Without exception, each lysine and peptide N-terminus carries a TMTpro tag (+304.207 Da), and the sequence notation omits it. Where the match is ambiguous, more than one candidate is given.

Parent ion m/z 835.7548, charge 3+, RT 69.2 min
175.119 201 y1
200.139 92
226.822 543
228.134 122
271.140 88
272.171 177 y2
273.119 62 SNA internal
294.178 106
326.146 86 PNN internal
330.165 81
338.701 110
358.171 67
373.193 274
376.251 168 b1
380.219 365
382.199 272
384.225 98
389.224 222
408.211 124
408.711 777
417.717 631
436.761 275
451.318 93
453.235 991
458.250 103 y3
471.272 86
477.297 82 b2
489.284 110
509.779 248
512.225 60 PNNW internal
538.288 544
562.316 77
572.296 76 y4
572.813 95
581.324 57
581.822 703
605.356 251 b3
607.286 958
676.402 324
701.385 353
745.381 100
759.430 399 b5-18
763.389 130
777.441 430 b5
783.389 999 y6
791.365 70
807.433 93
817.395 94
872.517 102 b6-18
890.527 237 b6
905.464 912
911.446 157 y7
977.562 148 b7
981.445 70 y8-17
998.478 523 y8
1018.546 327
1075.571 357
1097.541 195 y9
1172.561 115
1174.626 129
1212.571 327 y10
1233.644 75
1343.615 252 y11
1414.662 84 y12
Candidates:
* ATQATLSNAMDVSQPNNWPR (confidence 99%)
Precursor error: +0.9 ppm; Intensity explained: 31%; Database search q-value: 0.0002

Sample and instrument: The protease used was trypsin. Data were collected on Orbitrap Fusion Lumos.